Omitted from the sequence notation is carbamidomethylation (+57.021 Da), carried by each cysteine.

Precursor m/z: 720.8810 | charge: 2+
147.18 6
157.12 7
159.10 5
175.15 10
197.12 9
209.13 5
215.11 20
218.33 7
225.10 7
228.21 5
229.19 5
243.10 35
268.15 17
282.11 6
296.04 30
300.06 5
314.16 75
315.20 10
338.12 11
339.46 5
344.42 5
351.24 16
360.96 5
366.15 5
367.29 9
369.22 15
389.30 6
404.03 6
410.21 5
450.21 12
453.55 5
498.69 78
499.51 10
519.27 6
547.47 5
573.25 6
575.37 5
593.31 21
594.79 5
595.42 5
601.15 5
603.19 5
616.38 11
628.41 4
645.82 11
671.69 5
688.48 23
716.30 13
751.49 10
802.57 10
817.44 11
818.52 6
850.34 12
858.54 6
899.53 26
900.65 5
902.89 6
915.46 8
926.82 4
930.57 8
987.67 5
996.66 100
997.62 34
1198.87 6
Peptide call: ELAMPPALVDWAK, firm
PTMs: none
Monoisotopic mass: 1439.7483 Da
Mass error: -0.6 ppm
Explained intensity: 54%
Bonds covered: 8 of 12
Fragment annotation: [(996.66, "y9"), (498.69, "y9++"), (314.16, "b3"), (243.10, "b2"), (997.62, "y9 M+1"), (296.04, "b3-H2O"), (899.53, "y8"), (215.11, "a2"), (450.21, "y8++"), (802.57, "y7"), (218.33, "y2"), (225.10, "b2-H2O"), (519.27, "y4"), (147.18, "y1"), (900.65, "y8 M+1"), (159.10, "Imm-W")]

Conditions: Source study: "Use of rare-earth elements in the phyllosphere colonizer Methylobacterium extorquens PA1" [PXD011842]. Sample: Methylorubrum extorquens PA1. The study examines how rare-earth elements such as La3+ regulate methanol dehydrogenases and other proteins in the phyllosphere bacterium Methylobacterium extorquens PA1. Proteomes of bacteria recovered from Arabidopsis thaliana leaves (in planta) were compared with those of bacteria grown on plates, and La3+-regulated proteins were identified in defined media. Recorded for this sample: strain: PA1; material: bacterial cells. Enzymatic digestion was performed using trypsin. Acquired on Orbitrap Fusion with HCD. Low-resolution MS/MS; allow 0.5 m/z on fragment masses.